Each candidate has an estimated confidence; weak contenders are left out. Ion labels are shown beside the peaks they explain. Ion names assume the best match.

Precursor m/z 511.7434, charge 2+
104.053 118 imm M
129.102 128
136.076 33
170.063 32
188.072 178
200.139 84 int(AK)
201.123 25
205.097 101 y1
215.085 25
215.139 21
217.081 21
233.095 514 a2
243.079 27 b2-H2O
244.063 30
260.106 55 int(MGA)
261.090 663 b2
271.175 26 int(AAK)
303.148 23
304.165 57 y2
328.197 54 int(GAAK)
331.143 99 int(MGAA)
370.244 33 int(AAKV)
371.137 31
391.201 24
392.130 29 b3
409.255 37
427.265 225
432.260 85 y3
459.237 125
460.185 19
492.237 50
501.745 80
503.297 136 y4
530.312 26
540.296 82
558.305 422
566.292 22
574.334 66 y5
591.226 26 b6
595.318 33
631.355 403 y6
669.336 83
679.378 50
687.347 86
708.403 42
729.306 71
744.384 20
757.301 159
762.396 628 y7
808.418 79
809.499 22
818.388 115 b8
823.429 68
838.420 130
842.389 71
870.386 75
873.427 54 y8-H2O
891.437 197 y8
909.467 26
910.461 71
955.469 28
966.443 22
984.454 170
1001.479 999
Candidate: MEMGAAKVW
Probability: 0.99
Modified residues: none
Chemical formula: C45H71N11O12S2
Explained intensity: 47%
Cleavages seen: 8 of 8
Species: Homo sapiens
Order not shown by the fragments: none
Likely also present: LSDLGRLSY, 2+, precursor 512.28. Ions: 201.12 b2, 595.32 y5, 708.40 y6, 823.43 y7, 910.46 y8

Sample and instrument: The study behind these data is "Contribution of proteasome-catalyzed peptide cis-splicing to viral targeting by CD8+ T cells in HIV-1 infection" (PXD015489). The sample comes from Homo sapiens. Cells lysed, HLA-I complexes immunoprecipitated with W6/32, peptides acid-eluted, RP-HPLC fractionated (odd/even pools without beta2-microglobulin), label-free LC-MS/MS on Orbitrap Fusion Lumos with de novo sequencing. Recorded for this sample: strain: C8166; material: T cell line cells; treatment: HIV-1 IIIB infection; extract: HLA class I-bound peptides (W6/32 immunoprecipitation). The peptides were measured without protease digestion. The spectra were recorded on Orbitrap Fusion Lumos.